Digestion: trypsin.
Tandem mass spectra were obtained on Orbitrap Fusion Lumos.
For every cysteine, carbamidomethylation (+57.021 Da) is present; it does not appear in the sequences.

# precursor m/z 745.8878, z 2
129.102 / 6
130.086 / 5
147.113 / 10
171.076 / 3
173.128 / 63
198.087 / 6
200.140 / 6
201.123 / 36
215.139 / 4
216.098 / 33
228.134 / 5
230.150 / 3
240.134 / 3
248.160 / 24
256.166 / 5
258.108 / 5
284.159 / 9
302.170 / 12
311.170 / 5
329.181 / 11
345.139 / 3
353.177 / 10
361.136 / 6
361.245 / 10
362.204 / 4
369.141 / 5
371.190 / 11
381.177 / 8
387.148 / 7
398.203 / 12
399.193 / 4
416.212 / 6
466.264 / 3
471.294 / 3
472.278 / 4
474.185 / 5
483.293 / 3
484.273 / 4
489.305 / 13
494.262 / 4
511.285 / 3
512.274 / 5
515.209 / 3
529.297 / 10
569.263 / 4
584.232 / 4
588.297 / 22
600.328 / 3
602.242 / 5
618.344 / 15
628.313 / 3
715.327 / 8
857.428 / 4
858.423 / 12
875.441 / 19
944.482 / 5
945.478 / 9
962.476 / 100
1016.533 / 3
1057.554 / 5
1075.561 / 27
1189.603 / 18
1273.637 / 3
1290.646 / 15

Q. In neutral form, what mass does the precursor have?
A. 1489.761 Da, where the mass equals 2 times (m/z − 1.00728).

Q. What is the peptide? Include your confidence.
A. SLTNLSQEEQITK, very high

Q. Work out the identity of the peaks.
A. y8 (962.48), a2 (173.13), b2 (201.12), internal TN (216.10), y9 (1075.56), y2 (248.16), y7 (875.44), y10 (1189.60), y11 (1290.65), y5 (618.34), y4 (489.31), b4-H2O (398.20), y7-NH3 (858.42), b3 (302.17), internal EQI (371.19), internal LTN (329.18), b5 (529.30), y3 (361.25), y1 (147.11), b3-H2O (284.16), internal QEE (387.15), internal NL-CO (200.14), b4 (416.21), y1-H2O (129.10), internal TN-H2O (198.09), internal QEE-H2O (369.14), y1-NH3 (130.09), internal NL (228.13), internal LTN-H2O (311.17), b5-NH3 (512.27), internal QE (258.11), y9-H2O (1057.55), internal SQEE (474.19), y4-NH3 (472.28), internal LT (215.14), y7-H2O (857.43), b5-H2O (511.29), y2-H2O (230.15), y5-H2O (600.33), y4-H2O (471.29), internal SQE (345.14), internal QEEQ (515.21)

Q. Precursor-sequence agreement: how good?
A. With a calculated m/z of 745.8885, the error comes to -0.9 ppm.